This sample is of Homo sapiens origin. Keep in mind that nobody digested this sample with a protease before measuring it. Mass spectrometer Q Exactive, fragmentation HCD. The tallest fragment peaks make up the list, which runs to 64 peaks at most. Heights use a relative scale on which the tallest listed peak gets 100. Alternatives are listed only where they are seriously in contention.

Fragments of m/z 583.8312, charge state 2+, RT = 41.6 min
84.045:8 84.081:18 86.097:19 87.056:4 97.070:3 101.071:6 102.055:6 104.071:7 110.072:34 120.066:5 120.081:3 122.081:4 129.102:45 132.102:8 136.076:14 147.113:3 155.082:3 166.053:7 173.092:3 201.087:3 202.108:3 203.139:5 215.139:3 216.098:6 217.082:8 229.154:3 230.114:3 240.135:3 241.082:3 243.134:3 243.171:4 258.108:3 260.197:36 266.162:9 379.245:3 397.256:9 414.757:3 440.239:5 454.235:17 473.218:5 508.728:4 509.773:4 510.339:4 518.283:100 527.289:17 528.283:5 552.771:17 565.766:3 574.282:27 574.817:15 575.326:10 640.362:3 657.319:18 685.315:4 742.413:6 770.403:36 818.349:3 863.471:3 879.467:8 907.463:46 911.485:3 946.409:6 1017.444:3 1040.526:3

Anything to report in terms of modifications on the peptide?
Nope.

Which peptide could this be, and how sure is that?
REIEELHKL (0.99)

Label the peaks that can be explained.
84.045 = E-18 immonium | 84.081 = K-17 immonium | 86.097 = L/I immonium | 102.055 = E immonium | 110.072 = H immonium | 132.102 = y1 | 215.139 = internal EI-28 | 243.134 = internal EI | 243.171 = y2-17 | 260.197 = y2 | 266.162 = internal HK | 379.245 = y3-18 | 397.256 = y3 | 454.235 = b7(2+) | 509.773 = b8-17(2+) | 510.339 = y4 | 518.283 = b8(2+) | 528.283 = b4 | 657.319 = b5 | 742.413 = a6 | 770.403 = b6 | 879.467 = a7 | 907.463 = b7

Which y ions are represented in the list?
y1, y2, y3 and y4.

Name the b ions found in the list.
b4, b5, b6, b7 and b8.

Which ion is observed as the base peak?
It is b8(2+) at m/z 518.283: the first 8 residues (REIEELHK), charge 2+.